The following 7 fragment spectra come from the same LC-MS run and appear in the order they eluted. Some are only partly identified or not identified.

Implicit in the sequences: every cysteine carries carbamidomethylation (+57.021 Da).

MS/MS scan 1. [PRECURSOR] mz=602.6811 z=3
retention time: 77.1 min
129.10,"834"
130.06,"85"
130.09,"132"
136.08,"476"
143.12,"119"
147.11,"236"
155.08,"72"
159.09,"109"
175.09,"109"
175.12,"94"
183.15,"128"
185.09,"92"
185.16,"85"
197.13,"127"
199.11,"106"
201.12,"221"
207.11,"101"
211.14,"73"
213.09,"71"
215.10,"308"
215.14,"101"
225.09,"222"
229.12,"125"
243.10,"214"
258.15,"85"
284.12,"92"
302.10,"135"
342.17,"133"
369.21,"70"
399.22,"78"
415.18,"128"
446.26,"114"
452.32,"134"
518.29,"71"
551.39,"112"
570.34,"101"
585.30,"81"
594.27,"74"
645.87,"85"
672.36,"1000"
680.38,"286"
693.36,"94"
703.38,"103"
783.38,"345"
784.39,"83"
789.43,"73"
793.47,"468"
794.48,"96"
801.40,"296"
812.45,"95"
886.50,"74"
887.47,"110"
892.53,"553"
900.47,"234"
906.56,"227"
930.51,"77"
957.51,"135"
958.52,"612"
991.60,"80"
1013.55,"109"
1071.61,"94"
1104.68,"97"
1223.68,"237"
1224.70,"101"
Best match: [Delta:H(2)C(2)]-DTVIKPLLVEPEGLEK
Estimated confidence: probable, 90%
Competing matches: none close
Mass error: +1.6 ppm
Backbone bonds with an ion: 9 of 15
Order taken from the database: D1-T2, I4-K5, P6-L7, P11-E12, G13-E15
Fragment assignments:
129.10,"834" = y1-18
130.06,"85" = ?
130.09,"132" = y1-17
136.08,"476" = ?
143.12,"119" = ?
147.11,"236" = y1
155.08,"72" = ?
159.09,"109" = ?
175.09,"109" = ?
175.12,"94" = ?
183.15,"128" = ?
185.09,"92" = ?
185.16,"85" = ?
197.13,"127" = ?
199.11,"106" = ?
201.12,"221" = ?
207.11,"101" = ?
211.14,"73" = ?
213.09,"71" = ?
215.10,"308" = a2
215.14,"101" = ?
225.09,"222" = b2-18
229.12,"125" = ?
243.10,"214" = b2
258.15,"85" = y2-18
284.12,"92" = int PEG
302.10,"135" = ?
342.17,"133" = b3
369.21,"70" = ?
399.22,"78" = ?
415.18,"128" = ?
446.26,"114" = y4
452.32,"134" = int IKPL
518.29,"71" = ?
551.39,"112" = ?
570.34,"101" = ?
585.30,"81" = ?
594.27,"74" = ?
645.87,"85" = ?
672.36,"1000" = y6
680.38,"286" = ?
693.36,"94" = ?
703.38,"103" = ?
783.38,"345" = y7-18
784.39,"83" = ?
789.43,"73" = ?
793.47,"468" = ?
794.48,"96" = ?
801.40,"296" = y7
812.45,"95" = ?
886.50,"74" = ?
887.47,"110" = ?
892.53,"553" = ?
900.47,"234" = y8
906.56,"227" = b8
930.51,"77" = ?
957.51,"135" = ?
958.52,"612" = ?
991.60,"80" = ?
1013.55,"109" = y9
1071.61,"94" = ?
1104.68,"97" = ?
1223.68,"237" = y11
1224.70,"101" = ?

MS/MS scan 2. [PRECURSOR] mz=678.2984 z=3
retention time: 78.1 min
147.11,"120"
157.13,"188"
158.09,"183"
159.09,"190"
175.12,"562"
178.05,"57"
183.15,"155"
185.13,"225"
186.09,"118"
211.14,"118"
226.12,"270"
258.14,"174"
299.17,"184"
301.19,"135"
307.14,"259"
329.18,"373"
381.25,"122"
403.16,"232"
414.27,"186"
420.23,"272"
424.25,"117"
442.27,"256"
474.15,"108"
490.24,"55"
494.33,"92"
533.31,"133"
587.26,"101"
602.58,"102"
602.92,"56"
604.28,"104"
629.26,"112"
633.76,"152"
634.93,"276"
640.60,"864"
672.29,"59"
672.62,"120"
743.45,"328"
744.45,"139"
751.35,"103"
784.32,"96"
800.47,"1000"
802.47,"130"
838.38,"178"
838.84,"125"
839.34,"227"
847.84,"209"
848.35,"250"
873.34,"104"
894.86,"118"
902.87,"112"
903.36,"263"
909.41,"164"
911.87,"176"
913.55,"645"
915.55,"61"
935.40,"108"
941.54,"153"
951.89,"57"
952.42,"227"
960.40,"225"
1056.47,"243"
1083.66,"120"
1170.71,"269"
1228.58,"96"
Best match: LPQQANDYLNSFNWER and a calcium ion in place of two protons (+37.947 Da), position not fixed by the fragments
Estimated confidence: probable, 90%
Competing matches: none close
Fragment assignments:
147.11,"120" = ?
157.13,"188" = ?
158.09,"183" = y1-17
159.09,"190" = imm(W)
175.12,"562" = y1
178.05,"57" = ?
183.15,"155" = a2
185.13,"225" = ?
186.09,"118" = ?
211.14,"118" = b2
226.12,"270" = ?
258.14,"174" = ?
299.17,"184" = ?
301.19,"135" = ?
307.14,"259" = ?
329.18,"373" = ?
381.25,"122" = ?
403.16,"232" = ?
414.27,"186" = ?
420.23,"272" = ?
424.25,"117" = ?
442.27,"256" = ?
474.15,"108" = ?
490.24,"55" = y3
494.33,"92" = ?
533.31,"133" = ?
587.26,"101" = y4-17
602.58,"102" = ?
602.92,"56" = ?
604.28,"104" = y4
629.26,"112" = ?
633.76,"152" = ?
634.93,"276" = ?
640.60,"864" = y15^3+
672.29,"59" = prec-18^3+
672.62,"120" = prec-17^3+
743.45,"328" = ?
744.45,"139" = ?
751.35,"103" = y5
784.32,"96" = ?
800.47,"1000" = ?
802.47,"130" = ?
838.38,"178" = y6
838.84,"125" = y13-18^2+
839.34,"227" = y13-17^2+
847.84,"209" = y13^2+
848.35,"250" = ?
873.34,"104" = ?
894.86,"118" = ?
902.87,"112" = y14-18^2+
903.36,"263" = y14-17^2+
909.41,"164" = ?
911.87,"176" = y14^2+
913.55,"645" = ?
915.55,"61" = ?
935.40,"108" = y7-17
941.54,"153" = ?
951.89,"57" = y15-17^2+
952.42,"227" = y7
960.40,"225" = y15^2+
1056.47,"243" = ?
1083.66,"120" = ?
1170.71,"269" = ?
1228.58,"96" = y9

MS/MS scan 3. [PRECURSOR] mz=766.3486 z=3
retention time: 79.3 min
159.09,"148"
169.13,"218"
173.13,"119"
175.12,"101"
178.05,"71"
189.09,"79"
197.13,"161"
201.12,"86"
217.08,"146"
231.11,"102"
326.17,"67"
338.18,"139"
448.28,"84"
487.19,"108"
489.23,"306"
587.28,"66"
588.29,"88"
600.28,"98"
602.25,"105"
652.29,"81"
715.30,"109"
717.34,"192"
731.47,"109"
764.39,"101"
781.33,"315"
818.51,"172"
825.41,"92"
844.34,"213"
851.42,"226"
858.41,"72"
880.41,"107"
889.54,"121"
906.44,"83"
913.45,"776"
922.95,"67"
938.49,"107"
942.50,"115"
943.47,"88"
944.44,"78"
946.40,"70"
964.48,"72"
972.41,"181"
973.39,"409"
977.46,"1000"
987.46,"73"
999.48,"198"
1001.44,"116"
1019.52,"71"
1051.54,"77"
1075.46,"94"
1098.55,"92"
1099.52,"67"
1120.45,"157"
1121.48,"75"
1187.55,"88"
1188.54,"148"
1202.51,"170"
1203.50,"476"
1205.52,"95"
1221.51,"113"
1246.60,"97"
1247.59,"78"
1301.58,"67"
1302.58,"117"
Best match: DSFHLDEQ[Deamidated]FTVPVEMM[Oxidation]QAR
Estimated confidence: possible, 50%
Competing matches: DSFHLDEQ[Deamidated]FTVPVEM[Oxidation]MQAR [unlikely, 35%]; DSFHLDEQFTVPVEM[Oxidation]MQAR selected as M+1 [unlikely, 15%]
Fragment assignments under the best match:
159.09,"148" = ?
169.13,"218" = ?
173.13,"119" = ?
175.12,"101" = y1
178.05,"71" = ?
189.09,"79" = ?
197.13,"161" = ?
201.12,"86" = ?
217.08,"146" = ?
231.11,"102" = ?
326.17,"67" = int PVE
338.18,"139" = ?
448.28,"84" = ?
487.19,"108" = b4
489.23,"306" = y8^2+
587.28,"66" = ?
588.29,"88" = ?
600.28,"98" = b5
602.25,"105" = b10-18^2+
652.29,"81" = y5
715.30,"109" = b6
717.34,"192" = y6-64
731.47,"109" = ?
764.39,"101" = ?
781.33,"315" = y6
818.51,"172" = ?
825.41,"92" = ?
844.34,"213" = b7
851.42,"226" = ?
858.41,"72" = ?
880.41,"107" = y7
889.54,"121" = ?
906.44,"83" = ?
913.45,"776" = y8-64
922.95,"67" = ?
938.49,"107" = ?
942.50,"115" = ?
943.47,"88" = ?
944.44,"78" = ?
946.40,"70" = ?
964.48,"72" = ?
972.41,"181" = ?
973.39,"409" = b8
977.46,"1000" = y8
987.46,"73" = ?
999.48,"198" = ?
1001.44,"116" = ?
1019.52,"71" = ?
1051.54,"77" = ?
1075.46,"94" = ?
1098.55,"92" = ?
1099.52,"67" = ?
1120.45,"157" = b9
1121.48,"75" = ?
1187.55,"88" = ?
1188.54,"148" = ?
1202.51,"170" = ?
1203.50,"476" = b10-18
1205.52,"95" = ?
1221.51,"113" = b10
1246.60,"97" = ?
1247.59,"78" = ?
1301.58,"67" = ?
1302.58,"117" = b11-18

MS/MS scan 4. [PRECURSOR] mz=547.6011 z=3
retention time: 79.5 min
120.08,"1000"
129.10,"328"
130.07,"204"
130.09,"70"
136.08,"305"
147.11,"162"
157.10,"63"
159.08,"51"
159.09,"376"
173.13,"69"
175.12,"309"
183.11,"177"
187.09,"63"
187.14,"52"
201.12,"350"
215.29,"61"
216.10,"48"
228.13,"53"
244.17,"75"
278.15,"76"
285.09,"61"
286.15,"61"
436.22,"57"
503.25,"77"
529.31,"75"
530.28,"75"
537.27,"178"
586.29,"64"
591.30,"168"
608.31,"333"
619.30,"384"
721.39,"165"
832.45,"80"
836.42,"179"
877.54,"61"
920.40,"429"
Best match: REWFWDLATGTMK
Estimated confidence: confident, 99%
Competing matches: none close
Elemental formula: C76H109N19O20S
Mass error: -0.1 ppm
Backbone bonds with an ion: 9 of 12
Specificity: one end was not made by the enzyme
Order taken from the database: R1-E2, W3-F4, G10-T11
Fragment assignments:
120.08,"1000" = imm(F)
129.10,"328" = y1-18
130.07,"204" = ?
130.09,"70" = y1-17
136.08,"305" = ?
147.11,"162" = y1
157.10,"63" = ?
159.08,"51" = ?
159.09,"376" = imm(W)
173.13,"69" = ?
175.12,"309" = ?
183.11,"177" = ?
187.09,"63" = ?
187.14,"52" = ?
201.12,"350" = ?
215.29,"61" = ?
216.10,"48" = ?
228.13,"53" = ?
244.17,"75" = ?
278.15,"76" = y2
285.09,"61" = ?
286.15,"61" = b2
436.22,"57" = y4
503.25,"77" = ?
529.31,"75" = ?
530.28,"75" = ?
537.27,"178" = y5
586.29,"64" = ?
591.30,"168" = a4
608.31,"333" = y6
619.30,"384" = b4
721.39,"165" = y7
832.45,"80" = ?
836.42,"179" = y8
877.54,"61" = ?
920.40,"429" = b6

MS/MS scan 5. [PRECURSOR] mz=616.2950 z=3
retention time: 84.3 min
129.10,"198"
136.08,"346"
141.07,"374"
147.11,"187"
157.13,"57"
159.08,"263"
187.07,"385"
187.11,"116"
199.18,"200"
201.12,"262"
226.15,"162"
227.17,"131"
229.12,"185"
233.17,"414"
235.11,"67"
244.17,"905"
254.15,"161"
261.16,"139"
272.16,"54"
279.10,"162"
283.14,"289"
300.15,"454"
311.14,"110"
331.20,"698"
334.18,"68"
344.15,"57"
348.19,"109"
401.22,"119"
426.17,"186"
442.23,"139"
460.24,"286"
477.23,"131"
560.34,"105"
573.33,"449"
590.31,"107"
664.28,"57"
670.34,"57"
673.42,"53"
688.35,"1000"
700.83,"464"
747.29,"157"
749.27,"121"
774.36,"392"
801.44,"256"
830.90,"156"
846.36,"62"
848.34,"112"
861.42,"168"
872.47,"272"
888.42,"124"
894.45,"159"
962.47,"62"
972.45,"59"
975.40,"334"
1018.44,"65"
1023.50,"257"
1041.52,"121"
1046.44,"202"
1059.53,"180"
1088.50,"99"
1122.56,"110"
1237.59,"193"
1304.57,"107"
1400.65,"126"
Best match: ADLFYDVEALDLESPK, carrying a sodium ion in place of a proton (+21.982 Da) at an undetermined site
Estimated confidence: probable, 90%
Competing matches: none close
Fragment assignments:
129.10,"198" = y1-18
136.08,"346" = imm(Y)
141.07,"374" = ?
147.11,"187" = y1
157.13,"57" = ?
159.08,"263" = a2
187.07,"385" = b2
187.11,"116" = ?
199.18,"200" = ?
201.12,"262" = int DL-28
226.15,"162" = y2-18
227.17,"131" = ?
229.12,"185" = int DL
233.17,"414" = int LF-28
235.11,"67" = ?
244.17,"905" = y2
254.15,"161" = ?
261.16,"139" = int LF
272.16,"54" = a3
279.10,"162" = ?
283.14,"289" = int FY-28
300.15,"454" = b3
311.14,"110" = int FY
331.20,"698" = y3
334.18,"68" = ?
344.15,"57" = ?
348.19,"109" = ?
401.22,"119" = y7^2+
426.17,"186" = ?
442.23,"139" = y4-18
460.24,"286" = y4
477.23,"131" = ?
560.34,"105" = ?
573.33,"449" = y5
590.31,"107" = ?
664.28,"57" = ?
670.34,"57" = y6-18
673.42,"53" = ?
688.35,"1000" = y6
700.83,"464" = y12^2+
747.29,"157" = b6
749.27,"121" = ?
774.36,"392" = y13^2+
801.44,"256" = y7
830.90,"156" = y14^2+
846.36,"62" = b7
848.34,"112" = ?
861.42,"168" = ?
872.47,"272" = y8
888.42,"124" = y15^2+
894.45,"159" = ?
962.47,"62" = ?
972.45,"59" = ?
975.40,"334" = b8
1018.44,"65" = a9
1023.50,"257" = ?
1041.52,"121" = ?
1046.44,"202" = b9
1059.53,"180" = ?
1088.50,"99" = ?
1122.56,"110" = ?
1237.59,"193" = y11
1304.57,"107" = ?
1400.65,"126" = y12

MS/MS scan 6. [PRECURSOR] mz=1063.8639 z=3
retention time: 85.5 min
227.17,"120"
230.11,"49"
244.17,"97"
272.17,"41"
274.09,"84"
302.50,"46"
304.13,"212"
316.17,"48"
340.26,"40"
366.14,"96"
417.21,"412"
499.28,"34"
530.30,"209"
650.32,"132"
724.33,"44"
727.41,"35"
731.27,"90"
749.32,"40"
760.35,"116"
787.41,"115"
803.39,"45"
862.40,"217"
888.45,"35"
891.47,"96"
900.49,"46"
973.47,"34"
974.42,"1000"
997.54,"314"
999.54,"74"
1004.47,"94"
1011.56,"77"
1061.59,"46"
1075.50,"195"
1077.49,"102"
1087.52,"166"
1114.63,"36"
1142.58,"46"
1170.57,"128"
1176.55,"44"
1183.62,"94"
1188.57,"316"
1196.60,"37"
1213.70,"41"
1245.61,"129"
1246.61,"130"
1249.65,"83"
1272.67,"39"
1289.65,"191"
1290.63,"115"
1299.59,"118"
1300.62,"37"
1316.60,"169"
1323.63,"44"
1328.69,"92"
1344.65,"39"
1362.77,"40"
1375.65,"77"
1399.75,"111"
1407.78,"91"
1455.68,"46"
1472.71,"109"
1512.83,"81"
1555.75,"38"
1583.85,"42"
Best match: [Delta:H(2)C(2)]-YNILPEKEEFPFALGVQTLPQTCDEPK
Estimated confidence: possible, 40%
Competing matches: none close
Fragment assignments:
227.17,"120" = int IL
230.11,"49" = int QT
244.17,"97" = y2
272.17,"41" = ?
274.09,"84" = ?
302.50,"46" = ?
304.13,"212" = b2
316.17,"48" = int PFA
340.26,"40" = ?
366.14,"96" = ?
417.21,"412" = b3
499.28,"34" = ?
530.30,"209" = b4
650.32,"132" = ?
724.33,"44" = ?
727.41,"35" = ?
731.27,"90" = int PQTCDE
749.32,"40" = y6
760.35,"116" = int PEKEEF
787.41,"115" = ?
803.39,"45" = ?
862.40,"217" = ?
888.45,"35" = ?
891.47,"96" = ?
900.49,"46" = ?
973.47,"34" = ?
974.42,"1000" = y8
997.54,"314" = ?
999.54,"74" = ?
1004.47,"94" = ?
1011.56,"77" = ?
1061.59,"46" = ?
1075.50,"195" = ?
1077.49,"102" = ?
1087.52,"166" = y9
1114.63,"36" = ?
1142.58,"46" = b9
1170.57,"128" = y10-18
1176.55,"44" = ?
1183.62,"94" = ?
1188.57,"316" = y10
1196.60,"37" = ?
1213.70,"41" = ?
1245.61,"129" = ?
1246.61,"130" = ?
1249.65,"83" = ?
1272.67,"39" = ?
1289.65,"191" = b10
1290.63,"115" = ?
1299.59,"118" = y11-17
1300.62,"37" = ?
1316.60,"169" = y11
1323.63,"44" = ?
1328.69,"92" = ?
1344.65,"39" = ?
1362.77,"40" = ?
1375.65,"77" = ?
1399.75,"111" = ?
1407.78,"91" = ?
1455.68,"46" = y13-17
1472.71,"109" = y13
1512.83,"81" = ?
1555.75,"38" = ?
1583.85,"42" = ?

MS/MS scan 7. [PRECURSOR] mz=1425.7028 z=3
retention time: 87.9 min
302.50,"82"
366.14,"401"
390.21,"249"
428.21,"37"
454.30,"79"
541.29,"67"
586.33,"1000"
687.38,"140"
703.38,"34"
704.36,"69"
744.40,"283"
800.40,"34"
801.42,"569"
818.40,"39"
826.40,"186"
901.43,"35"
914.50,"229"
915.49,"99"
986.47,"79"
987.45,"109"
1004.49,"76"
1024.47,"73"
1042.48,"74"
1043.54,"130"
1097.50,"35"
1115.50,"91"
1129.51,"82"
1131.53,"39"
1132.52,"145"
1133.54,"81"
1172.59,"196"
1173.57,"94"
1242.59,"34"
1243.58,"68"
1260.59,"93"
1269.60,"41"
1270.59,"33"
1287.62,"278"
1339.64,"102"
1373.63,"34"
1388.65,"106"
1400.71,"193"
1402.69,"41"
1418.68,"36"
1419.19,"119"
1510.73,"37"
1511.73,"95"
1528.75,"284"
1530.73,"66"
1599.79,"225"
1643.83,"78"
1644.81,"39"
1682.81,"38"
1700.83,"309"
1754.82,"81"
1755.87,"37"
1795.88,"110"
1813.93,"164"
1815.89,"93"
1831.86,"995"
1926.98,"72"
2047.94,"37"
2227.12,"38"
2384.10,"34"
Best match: Q[Deamidated]GQIIYNWQGAQSTQDEVAASAILTAQLDEELGGTPVQSR selected as M+1
Estimated confidence: probable, 85%
Competing matches: none close
Elemental formula: C183H289N51O67
Backbone bonds with an ion: 24 of 39
Order taken from the database: Q1-I4, G10-A11, S13-V18, A19-A22, P36-V37, Q38-R40
Fragment assignments:
302.50,"82" = ?
366.14,"401" = ?
390.21,"249" = y3
428.21,"37" = b4
454.30,"79" = ?
541.29,"67" = b5
586.33,"1000" = y5
687.38,"140" = y6
703.38,"34" = ?
704.36,"69" = b6
744.40,"283" = y7
800.40,"34" = y15^2+
801.42,"569" = y8
818.40,"39" = b7
826.40,"186" = ?
901.43,"35" = ?
914.50,"229" = y9
915.49,"99" = ?
986.47,"79" = b8-18
987.45,"109" = b8-17
1004.49,"76" = b8
1024.47,"73" = ?
1042.48,"74" = ?
1043.54,"130" = y10
1097.50,"35" = ?
1115.50,"91" = b9-17
1129.51,"82" = ?
1131.53,"39" = ?
1132.52,"145" = b9
1133.54,"81" = ?
1172.59,"196" = y11
1173.57,"94" = ?
1242.59,"34" = b11-18
1243.58,"68" = b11-17
1260.59,"93" = b11
1269.60,"41" = y12-18
1270.59,"33" = y12-17
1287.62,"278" = y12
1339.64,"102" = ?
1373.63,"34" = ?
1388.65,"106" = b12
1400.71,"193" = y13
1402.69,"41" = ?
1418.68,"36" = ?
1419.19,"119" = ?
1510.73,"37" = y14-18
1511.73,"95" = y14-17
1528.75,"284" = y14
1530.73,"66" = ?
1599.79,"225" = y15
1643.83,"78" = ?
1644.81,"39" = ?
1682.81,"38" = y16-18
1700.83,"309" = y16
1754.82,"81" = ?
1755.87,"37" = ?
1795.88,"110" = ?
1813.93,"164" = y17
1815.89,"93" = ?
1831.86,"995" = ?
1926.98,"72" = y18
2047.94,"37" = b18
2227.12,"38" = y22
2384.10,"34" = ?

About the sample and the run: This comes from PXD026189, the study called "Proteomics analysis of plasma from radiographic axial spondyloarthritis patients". Material from Homo sapiens was analysed. Protease: trypsin. For these measurements the instrument was Q Exactive HF.